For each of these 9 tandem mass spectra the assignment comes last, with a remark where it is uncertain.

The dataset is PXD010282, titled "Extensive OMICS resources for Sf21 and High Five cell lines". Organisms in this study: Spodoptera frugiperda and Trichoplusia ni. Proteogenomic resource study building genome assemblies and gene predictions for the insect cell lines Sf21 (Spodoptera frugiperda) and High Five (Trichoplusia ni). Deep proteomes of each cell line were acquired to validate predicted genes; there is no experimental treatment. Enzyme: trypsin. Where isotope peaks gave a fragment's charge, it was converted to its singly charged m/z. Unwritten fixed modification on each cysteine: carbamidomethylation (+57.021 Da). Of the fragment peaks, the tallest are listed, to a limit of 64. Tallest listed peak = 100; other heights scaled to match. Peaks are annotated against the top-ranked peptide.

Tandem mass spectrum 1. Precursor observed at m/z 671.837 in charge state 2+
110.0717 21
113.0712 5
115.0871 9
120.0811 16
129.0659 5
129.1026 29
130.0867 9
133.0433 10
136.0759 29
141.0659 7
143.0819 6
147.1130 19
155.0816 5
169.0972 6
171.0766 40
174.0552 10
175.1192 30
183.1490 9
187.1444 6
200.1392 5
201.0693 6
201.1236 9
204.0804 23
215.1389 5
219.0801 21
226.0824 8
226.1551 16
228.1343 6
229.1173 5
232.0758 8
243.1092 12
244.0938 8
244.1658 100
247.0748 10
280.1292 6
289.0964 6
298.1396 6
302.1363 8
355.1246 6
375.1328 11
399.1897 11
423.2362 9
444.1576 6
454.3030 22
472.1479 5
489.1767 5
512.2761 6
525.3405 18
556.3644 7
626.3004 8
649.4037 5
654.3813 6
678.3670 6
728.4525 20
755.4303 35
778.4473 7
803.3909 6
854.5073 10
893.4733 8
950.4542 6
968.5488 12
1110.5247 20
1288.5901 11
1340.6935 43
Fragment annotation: 147.1130 is y_1, 244.1658 is y_2, 454.3030 is y_4, 525.3405 is y_5, 654.3813 is y_6, 755.4303 is y_7, 854.5073 is y_8, 968.5488 is y_9, 247.0748 is b_2, 375.1328 is b_3, 489.1767 is b_4, 129.1026 is y_1-H2O, 130.0867 is y_1-NH3, 226.1551 is y_2-H2O, 472.1479 is b_4-NH3, 219.0801 is a_2, 280.1292 is internal-EAP-H2O, 298.1396 is internal-EAP, 302.1363 is internal-TEA, 399.1897 is internal-TEAP
First choice: N[+0.9840]MQNVTEAPIPK 0.99

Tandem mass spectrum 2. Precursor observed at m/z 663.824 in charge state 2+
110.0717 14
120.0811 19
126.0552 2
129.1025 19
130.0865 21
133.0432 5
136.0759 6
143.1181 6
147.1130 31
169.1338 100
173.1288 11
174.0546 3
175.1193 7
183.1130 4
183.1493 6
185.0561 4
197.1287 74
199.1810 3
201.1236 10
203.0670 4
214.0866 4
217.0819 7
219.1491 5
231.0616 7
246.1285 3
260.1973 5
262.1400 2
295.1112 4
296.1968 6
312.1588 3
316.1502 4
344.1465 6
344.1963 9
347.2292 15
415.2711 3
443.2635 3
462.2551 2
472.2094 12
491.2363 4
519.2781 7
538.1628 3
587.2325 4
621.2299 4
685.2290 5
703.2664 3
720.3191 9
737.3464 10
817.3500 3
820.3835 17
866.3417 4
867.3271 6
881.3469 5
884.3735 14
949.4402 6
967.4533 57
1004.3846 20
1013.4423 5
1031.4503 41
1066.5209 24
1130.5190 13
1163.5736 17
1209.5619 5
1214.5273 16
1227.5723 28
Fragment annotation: 147.1130 is y_1, 260.1973 is y_2, 347.2292 is y_3, 462.2551 is y_4, 519.2781 is y_5, 737.3464 is y_6, 1031.4503 is y_8, 1130.5190 is y_9, 1227.5723 is y_10, 197.1287 is b_2, 296.1968 is b_3, 443.2635 is b_4, 129.1025 is y_1-H2O, 130.0865 is y_1-NH3, 720.3191 is y_6-NH3, 820.3835 is y_7-CH4SO, 967.4533 is y_8-CH4SO, 1013.4423 is y_8-H2O, 1066.5209 is y_9-CH4SO, 1163.5736 is y_10-CH4SO, 1209.5619 is y_10-H2O, 169.1338 is a_2, 415.2711 is a_4, 173.1288 is internal-SI-CO, 183.1130 is internal-SI-H2O, 185.0561 is internal-DS-H2O, 201.1236 is internal-SI, 203.0670 is internal-DS, 295.1112 is internal-FM[+15.9949], 316.1502 is internal-DSI, 344.1963 is internal-PVF, 491.2363 is internal-PVFM[+15.9949], 538.1628 is internal-M[+15.9949]W[+31.9898]GD, 120.0811 is imm F
First choice: VPVFM[+15.9949]W[+31.9898]GDSIK 0.90

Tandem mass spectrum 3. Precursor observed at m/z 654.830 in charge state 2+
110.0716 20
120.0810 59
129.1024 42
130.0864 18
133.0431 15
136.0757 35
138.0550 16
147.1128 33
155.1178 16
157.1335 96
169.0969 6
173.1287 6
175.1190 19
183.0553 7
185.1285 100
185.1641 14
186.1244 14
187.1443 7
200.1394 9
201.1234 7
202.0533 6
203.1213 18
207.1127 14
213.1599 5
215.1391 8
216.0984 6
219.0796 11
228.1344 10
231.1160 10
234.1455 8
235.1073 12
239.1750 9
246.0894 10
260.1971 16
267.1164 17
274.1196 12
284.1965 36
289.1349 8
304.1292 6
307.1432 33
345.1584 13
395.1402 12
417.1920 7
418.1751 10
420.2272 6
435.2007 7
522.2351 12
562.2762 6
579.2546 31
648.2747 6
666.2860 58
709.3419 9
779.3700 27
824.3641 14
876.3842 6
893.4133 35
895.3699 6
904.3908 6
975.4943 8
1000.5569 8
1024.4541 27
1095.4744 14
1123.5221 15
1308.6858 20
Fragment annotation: 147.1128 is y_1, 307.1432 is y_2, 435.2007 is y_3, 522.2351 is y_4, 579.2546 is y_5, 666.2860 is y_6, 779.3700 is y_7, 893.4133 is y_8, 1024.4541 is y_9, 1123.5221 is y_10, 185.1285 is b_2, 284.1965 is b_3, 129.1024 is y_1-H2O, 130.0864 is y_1-NH3, 289.1349 is y_2-H2O, 417.1920 is y_3-H2O, 418.1751 is y_3-NH3, 648.2747 is y_6-H2O, 876.3842 is y_8-NH3, 157.1335 is a_2, 173.1287 is internal-LS-CO, 185.1641 is internal-IV-CO, 200.1394 is internal-NL-CO, 201.1234 is internal-LS, 203.1213 is internal-VM-CO, 213.1599 is internal-IV, 216.0984 is internal-SQ, 228.1344 is internal-NL, 231.1160 is internal-VM, 246.0894 is internal-MN, 345.1584 is internal-VMN, 133.0431 is imm C(cam)
First choice: AIVMNLSGSQCK via the M+1 peak 0.99

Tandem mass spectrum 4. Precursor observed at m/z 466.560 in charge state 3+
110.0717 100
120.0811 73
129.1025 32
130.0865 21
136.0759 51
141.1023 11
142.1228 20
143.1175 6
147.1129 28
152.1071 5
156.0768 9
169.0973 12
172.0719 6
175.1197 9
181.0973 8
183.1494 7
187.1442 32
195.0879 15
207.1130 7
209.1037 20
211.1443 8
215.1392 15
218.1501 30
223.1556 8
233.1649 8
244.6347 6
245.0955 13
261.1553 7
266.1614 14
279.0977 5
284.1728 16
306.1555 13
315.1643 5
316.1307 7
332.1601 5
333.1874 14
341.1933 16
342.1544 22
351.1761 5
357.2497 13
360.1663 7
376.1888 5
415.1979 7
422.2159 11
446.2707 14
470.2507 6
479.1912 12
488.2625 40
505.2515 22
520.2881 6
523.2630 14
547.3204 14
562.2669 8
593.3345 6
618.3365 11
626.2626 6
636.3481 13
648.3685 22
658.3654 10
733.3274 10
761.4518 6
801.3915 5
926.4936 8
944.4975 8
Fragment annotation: 147.1129 is y_1, 284.1728 is y_2, 341.1933 is y_3, 488.2625 is y_4, 244.6347 is y_4^2, 658.3654 is y_6, 245.0955 is b_2, 316.1307 is b_3, 479.1912 is b_4, 626.2626 is b_5, 129.1025 is y_1-H2O, 130.0865 is y_1-NH3, 266.1614 is y_2-H2O, 470.2507 is y_4-H2O, 181.0973 is b_2-CH4SO, 415.1979 is b_4-CH4SO, 562.2669 is b_5-CH4SO, 733.3274 is b_7-CH4SO, 141.1023 is internal-PA-CO, 169.0973 is internal-PA, 172.0719 is internal-NG, 195.0879 is internal-GH, 332.1601 is internal-PAY, 342.1544 is internal-FGH, 110.0717 is imm H, 120.0811 is imm F, 136.0759 is imm Y
First choice: M[+15.9949]PAYFNGIFGHK 0.98

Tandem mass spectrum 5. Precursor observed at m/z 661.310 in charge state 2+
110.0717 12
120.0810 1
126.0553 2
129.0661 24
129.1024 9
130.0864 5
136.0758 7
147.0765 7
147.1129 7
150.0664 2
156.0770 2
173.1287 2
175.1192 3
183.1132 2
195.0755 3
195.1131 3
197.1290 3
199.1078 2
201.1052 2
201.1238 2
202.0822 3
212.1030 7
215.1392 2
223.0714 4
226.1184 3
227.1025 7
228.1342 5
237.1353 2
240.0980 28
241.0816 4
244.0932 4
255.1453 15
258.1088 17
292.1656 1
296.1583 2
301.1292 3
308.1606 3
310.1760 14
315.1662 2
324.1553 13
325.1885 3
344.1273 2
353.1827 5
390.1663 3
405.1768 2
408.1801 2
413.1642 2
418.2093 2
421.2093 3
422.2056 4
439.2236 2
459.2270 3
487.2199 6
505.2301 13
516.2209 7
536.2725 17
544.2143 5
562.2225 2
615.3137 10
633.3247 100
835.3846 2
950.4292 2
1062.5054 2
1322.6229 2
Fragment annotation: 147.1129 is y_1, 310.1760 is y_2, 439.2236 is y_3, 536.2725 is y_4, 633.3247 is y_5, 835.3846 is y_7, 1062.5054 is y_9, 258.1088 is b_2, 129.1024 is y_1-H2O, 130.0864 is y_1-NH3, 292.1656 is y_2-H2O, 421.2093 is y_3-H2O, 615.3137 is y_5-H2O, 308.1606 is y_5-H2O^2, 240.0980 is b_2-H2O, 241.0816 is b_2-NH3, 353.1827 is b_3-H2O, 195.1131 is internal-PP, 199.1078 is internal-PE-CO, 202.0822 is internal-NS, 227.1025 is internal-PE, 228.1342 is internal-LN, 315.1662 is internal-LNS, 324.1553 is internal-PPE, 390.1663 is internal-PEY, 487.2199 is internal-PPEY, 136.0758 is imm Y
First choice: EQLNSDPPEYK via the M+2 peak 0.99

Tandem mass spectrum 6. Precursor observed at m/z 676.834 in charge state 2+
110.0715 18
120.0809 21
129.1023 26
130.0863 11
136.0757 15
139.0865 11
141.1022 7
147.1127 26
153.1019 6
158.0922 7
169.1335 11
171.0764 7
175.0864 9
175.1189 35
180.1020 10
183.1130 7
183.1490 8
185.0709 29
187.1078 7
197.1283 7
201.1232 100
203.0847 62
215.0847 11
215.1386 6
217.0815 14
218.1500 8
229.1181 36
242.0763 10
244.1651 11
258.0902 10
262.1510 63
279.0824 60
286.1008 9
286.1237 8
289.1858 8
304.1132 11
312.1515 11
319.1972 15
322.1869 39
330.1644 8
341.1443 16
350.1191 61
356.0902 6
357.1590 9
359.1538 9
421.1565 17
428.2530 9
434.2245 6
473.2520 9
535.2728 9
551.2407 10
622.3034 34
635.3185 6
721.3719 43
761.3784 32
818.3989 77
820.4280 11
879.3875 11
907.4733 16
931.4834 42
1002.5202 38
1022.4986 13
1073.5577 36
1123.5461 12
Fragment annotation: 147.1127 is y_1, 218.1500 is y_2, 319.1972 is y_3, 434.2245 is y_4, 535.2728 is y_5, 622.3034 is y_6, 721.3719 is y_7, 907.4733 is y_9, 1022.4986 is y_10, 1123.5461 is y_11, 229.1181 is b_2, 330.1644 is b_3, 129.1023 is y_1-H2O, 130.0863 is y_1-NH3, 312.1515 is b_3-H2O, 201.1232 is a_2, 286.1008 is internal-TDS-H2O, 304.1132 is internal-TDS
First choice: DLTDSVVSTDTAK via the M+1 peak 0.99

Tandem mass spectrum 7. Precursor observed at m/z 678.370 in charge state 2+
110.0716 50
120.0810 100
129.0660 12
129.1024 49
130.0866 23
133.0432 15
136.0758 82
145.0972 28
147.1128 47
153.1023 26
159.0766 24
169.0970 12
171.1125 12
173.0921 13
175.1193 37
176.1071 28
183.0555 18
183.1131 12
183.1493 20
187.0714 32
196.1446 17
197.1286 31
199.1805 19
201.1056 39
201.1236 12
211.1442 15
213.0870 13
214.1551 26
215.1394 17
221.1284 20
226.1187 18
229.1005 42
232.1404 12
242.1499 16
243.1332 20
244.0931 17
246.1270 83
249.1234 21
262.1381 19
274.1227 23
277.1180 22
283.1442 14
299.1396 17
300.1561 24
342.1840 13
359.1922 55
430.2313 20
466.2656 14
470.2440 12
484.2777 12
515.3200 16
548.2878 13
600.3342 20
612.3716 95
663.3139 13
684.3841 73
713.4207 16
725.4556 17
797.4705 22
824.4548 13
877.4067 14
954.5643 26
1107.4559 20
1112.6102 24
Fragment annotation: 147.1128 is y_1, 262.1381 is y_2, 359.1922 is y_3, 430.2313 is y_4, 600.3342 is y_6, 713.4207 is y_7, 954.5643 is y_9, 173.0921 is b_2, 129.1024 is y_1-H2O, 130.0866 is y_1-NH3, 824.4548 is y_8-NH3, 145.0972 is a_2, 242.1499 is a_3
First choice: TAPMLQLGLAPDK via the M+1 peak 0.90

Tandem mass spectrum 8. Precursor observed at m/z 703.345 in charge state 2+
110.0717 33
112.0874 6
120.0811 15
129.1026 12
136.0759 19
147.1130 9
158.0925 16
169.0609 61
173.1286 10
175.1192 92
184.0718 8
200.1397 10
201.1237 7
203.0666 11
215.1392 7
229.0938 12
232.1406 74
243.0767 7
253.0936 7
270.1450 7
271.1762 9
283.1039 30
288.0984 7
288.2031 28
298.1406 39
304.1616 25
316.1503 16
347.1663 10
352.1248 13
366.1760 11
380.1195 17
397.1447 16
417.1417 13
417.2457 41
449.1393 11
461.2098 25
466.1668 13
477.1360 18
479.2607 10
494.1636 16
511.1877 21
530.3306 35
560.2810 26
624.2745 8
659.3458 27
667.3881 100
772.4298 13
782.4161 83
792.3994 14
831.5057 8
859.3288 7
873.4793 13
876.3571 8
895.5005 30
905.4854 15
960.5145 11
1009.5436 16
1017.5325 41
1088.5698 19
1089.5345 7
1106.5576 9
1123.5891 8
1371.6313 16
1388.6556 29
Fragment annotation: 175.1192 is y_1, 304.1616 is y_2, 417.2457 is y_3, 530.3306 is y_4, 667.3881 is y_5, 782.4161 is y_6, 895.5005 is y_7, 1009.5436 is y_8, 1123.5891 is y_9, 169.0609 is b_2, 283.1039 is b_3, 397.1447 is b_4, 511.1877 is b_5, 624.2745 is b_6, 876.3571 is b_8, 158.0925 is y_1-NH3, 1106.5576 is y_9-NH3, 380.1195 is b_4-NH3, 494.1636 is b_5-NH3, 859.3288 is b_8-NH3, 229.0938 is internal-NN, 253.0936 is internal-DH, 366.1760 is internal-IDH, 479.2607 is internal-IDHL, 110.0717 is imm H, 112.0874 is imm R-NH3
First choice: AN[-17.0265]NNNIDHLLER 0.70; else something unlisted 0.30

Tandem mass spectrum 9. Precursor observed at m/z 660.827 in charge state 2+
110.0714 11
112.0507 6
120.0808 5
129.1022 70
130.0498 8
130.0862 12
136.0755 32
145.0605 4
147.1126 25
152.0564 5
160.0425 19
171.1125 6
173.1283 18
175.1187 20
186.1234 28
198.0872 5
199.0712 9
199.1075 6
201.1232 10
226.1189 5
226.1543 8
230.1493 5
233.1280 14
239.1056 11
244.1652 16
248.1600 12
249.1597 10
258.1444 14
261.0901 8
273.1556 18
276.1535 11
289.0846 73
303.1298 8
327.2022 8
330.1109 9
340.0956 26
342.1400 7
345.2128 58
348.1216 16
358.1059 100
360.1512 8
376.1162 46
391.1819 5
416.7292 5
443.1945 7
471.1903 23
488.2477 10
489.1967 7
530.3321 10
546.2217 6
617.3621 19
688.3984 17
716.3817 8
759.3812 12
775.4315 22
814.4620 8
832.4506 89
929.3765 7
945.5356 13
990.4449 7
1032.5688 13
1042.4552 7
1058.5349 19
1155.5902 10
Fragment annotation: 147.1126 is y_1, 248.1600 is y_2, 345.2128 is y_3, 530.3321 is y_5, 617.3621 is y_6, 688.3984 is y_7, 775.4315 is y_8, 832.4506 is y_9, 416.7292 is y_9^2, 945.5356 is y_10, 1032.5688 is y_11, 160.0425 is b_1, 289.0846 is b_2, 376.1162 is b_3, 489.1967 is b_4, 546.2217 is b_5, 129.1022 is y_1-H2O, 130.0862 is y_1-NH3, 230.1493 is y_2-H2O, 327.2022 is y_3-H2O, 358.1059 is b_3-H2O, 471.1903 is b_4-H2O, 261.0901 is a_2, 348.1216 is a_3, 145.0605 is internal-GS, 171.1125 is internal-LG, 173.1283 is internal-SL-CO, 186.1234 is internal-GK, 199.1075 is internal-PT, 201.1232 is internal-SL, 226.1543 is internal-KP, 258.1444 is internal-SLG, 273.1556 is internal-SGK, 303.1298 is internal-GSAS
First choice: [+27.9949]-MESLGSASGKPTK 0.90